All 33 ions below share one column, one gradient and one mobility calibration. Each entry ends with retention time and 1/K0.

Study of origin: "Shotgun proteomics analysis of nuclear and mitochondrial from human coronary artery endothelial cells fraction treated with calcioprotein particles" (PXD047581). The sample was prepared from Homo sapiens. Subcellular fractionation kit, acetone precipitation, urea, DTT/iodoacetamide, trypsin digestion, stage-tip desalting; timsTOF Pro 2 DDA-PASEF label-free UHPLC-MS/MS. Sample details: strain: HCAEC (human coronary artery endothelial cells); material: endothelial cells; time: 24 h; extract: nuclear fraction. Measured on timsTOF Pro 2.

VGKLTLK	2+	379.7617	9.0	0.751
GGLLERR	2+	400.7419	8.1	0.776
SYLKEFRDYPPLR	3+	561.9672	24.1	0.829
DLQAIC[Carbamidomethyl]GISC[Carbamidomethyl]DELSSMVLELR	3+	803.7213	51.7	1.014
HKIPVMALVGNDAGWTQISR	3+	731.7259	36.1	0.891
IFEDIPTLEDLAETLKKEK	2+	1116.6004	47.5	1.328
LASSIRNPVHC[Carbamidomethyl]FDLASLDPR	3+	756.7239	33.8	0.954
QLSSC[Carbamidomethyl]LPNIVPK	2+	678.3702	31.3	0.994
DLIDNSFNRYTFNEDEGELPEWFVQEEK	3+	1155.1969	49.2	1.080
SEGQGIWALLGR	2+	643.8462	43.6	0.946
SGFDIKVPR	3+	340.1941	20.4	0.730
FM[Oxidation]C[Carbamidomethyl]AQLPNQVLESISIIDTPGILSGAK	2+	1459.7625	52.3	1.380
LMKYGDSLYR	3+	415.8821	16.1	0.759
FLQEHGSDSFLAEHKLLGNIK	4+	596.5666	29.5	0.856
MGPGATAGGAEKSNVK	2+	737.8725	7.7	1.035
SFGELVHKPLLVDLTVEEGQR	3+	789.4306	38.6	1.044
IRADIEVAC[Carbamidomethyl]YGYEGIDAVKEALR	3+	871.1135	43.2	1.114
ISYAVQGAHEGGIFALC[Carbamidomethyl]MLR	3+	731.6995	42.1	1.012
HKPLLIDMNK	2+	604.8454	13.0	0.932
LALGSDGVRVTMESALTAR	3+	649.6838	35.1	0.947
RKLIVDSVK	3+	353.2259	11.1	0.722
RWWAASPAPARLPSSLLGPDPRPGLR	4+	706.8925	36.2	0.962
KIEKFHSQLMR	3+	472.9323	8.9	0.812
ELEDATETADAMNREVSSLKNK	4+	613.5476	27.6	0.894
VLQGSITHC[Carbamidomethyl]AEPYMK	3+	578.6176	18.9	0.866
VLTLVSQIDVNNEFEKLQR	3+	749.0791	41.7	0.968
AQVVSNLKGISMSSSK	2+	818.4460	18.7	1.109
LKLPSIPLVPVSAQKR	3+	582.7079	35.7	0.908
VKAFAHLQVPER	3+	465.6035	15.9	0.844
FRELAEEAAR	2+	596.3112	11.1	0.929
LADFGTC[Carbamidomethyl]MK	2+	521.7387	18.7	0.844
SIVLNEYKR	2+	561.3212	12.5	0.918
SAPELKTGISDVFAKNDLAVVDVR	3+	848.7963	39.2	1.017